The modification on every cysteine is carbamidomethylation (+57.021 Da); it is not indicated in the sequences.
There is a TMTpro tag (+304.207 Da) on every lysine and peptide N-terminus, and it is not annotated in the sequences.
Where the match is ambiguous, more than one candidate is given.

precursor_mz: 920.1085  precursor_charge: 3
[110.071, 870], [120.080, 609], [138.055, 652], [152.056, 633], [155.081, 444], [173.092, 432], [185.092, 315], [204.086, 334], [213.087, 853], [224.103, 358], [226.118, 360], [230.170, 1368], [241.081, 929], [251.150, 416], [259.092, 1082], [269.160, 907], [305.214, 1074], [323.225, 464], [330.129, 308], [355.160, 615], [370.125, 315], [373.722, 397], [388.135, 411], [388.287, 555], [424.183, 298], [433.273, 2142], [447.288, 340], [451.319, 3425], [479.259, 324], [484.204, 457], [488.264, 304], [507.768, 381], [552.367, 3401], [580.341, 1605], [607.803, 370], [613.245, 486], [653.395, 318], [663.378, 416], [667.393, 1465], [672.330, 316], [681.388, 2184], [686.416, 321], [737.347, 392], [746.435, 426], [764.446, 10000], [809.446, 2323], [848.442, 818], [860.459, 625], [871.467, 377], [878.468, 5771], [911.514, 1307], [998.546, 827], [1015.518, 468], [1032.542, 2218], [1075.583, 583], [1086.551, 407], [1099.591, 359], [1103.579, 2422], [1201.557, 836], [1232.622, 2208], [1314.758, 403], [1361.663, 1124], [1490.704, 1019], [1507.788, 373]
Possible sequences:
#1 QFTQS[+79.9663]PGAEEEATSFPDTK 0.99
Mods: phosphorylation on S5
Chemical formula: C105[13C]14H183N24[15N]4O44P
Matched intensity: 80%
Backbone bonds with an ion: 12 of 18
Protein: Synemin (Synm, Q70IV5)
Species: Mus musculus
Precursor neutral mass: 2757.304 Da
Annotated peaks:
y4+ 764.446
b5-H3PO4+ 878.468
y1+ 451.319
y2+ 552.367
b8-H3PO4+ 1103.579
b4+ 809.446
b7-H3PO4+ 1032.542
b9-H3PO4+ 1232.622
b3+ 681.388
b1+ 433.273
b2+ 580.341
y3+ 667.393
y5+ 911.514
b10-H3PO4+ 1361.663
int EE 259.092
whole tag 305.214
b11-H3PO4+ 1490.704
int EE-H2O 241.081
int PD 213.087
b8+ 1201.557
y6+ 998.546
int PGAE 355.160
imm. F 120.080
int PGAEEE 613.245
int PGAEE 484.204
int PG 155.081
int AT 173.092
y4-H2O+ 746.435
b3-H2O+ 663.378
int EEE 388.135
y4-H2O++ 373.722
int PGA 226.118
y7+ 1099.591
a3+ 653.395
int EEE-H2O 370.125
int PD-CO 185.092
int AEE 330.129

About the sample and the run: The sample analysed here came from Mus musculus. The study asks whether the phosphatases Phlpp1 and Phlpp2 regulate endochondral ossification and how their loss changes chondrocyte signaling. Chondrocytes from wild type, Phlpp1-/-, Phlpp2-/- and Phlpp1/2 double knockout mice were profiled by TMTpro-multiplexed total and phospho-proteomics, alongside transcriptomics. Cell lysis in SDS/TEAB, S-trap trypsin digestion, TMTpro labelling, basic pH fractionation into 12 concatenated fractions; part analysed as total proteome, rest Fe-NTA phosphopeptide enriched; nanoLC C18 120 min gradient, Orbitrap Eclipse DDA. Sample conditions: material: chondrocytes; extract: phosphopeptide enriched (Fe-NTA); fraction: 02. The proteins had been digested by trypsin.